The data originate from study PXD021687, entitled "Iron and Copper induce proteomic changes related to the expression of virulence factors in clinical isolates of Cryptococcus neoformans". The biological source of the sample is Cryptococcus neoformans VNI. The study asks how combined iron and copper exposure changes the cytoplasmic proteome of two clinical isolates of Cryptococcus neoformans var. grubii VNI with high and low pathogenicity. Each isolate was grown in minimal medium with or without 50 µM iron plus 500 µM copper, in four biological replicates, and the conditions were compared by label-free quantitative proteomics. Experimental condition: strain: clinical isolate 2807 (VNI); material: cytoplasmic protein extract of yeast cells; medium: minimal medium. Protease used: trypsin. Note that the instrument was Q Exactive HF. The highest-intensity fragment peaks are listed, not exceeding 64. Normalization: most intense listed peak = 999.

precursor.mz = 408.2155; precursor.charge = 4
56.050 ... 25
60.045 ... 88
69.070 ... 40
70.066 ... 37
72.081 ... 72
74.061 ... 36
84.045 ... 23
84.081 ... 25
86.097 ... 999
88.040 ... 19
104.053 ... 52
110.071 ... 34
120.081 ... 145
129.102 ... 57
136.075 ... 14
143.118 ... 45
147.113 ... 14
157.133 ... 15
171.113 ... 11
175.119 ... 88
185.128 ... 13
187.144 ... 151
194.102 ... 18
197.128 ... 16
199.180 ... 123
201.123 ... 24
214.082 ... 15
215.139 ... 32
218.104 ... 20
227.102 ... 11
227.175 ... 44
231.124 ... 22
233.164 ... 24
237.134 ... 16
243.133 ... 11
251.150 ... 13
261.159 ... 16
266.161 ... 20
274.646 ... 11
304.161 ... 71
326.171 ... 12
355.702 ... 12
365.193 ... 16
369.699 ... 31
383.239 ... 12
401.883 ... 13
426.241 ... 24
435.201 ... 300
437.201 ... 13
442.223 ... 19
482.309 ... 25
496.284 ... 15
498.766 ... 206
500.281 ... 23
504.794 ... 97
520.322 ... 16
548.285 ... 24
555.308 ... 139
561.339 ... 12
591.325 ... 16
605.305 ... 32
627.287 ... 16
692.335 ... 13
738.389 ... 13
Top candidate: KHPEVFLSSGIMER
Assignment confidence: 0.99
Molecular formula: C72H116N20O21S
Mass error: -1.0 ppm
Cleavages seen: 10 of 13
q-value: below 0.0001
Neutral mass: 1628.833 Da
Peak identities: imm. S = 60.045 | imm. P = 70.066 | imm. V = 72.081 | imm. E-H2O = 84.045 | imm. K-NH3 = 84.081 | imm. L/I = 86.097 | imm. M = 104.053 | imm. H = 110.071 | imm. F = 120.081 | internal-GI-CO = 143.118 | internal-GI = 171.113 | y1 = 175.119 | internal-LS = 201.123 | y3++ = 218.104 | internal-PE = 227.102 | internal-FL-CO = 233.164 | internal-FL = 261.159 | b2 = 266.161 | y4++ = 274.646 | y2 = 304.161 | internal-PEV = 326.171 | b6++ = 369.699 | b7++ = 426.241 | y3 = 435.201 | y4 = 548.285 | b5 = 591.325 | y5 = 605.305 | y6 = 692.335 | b6 = 738.389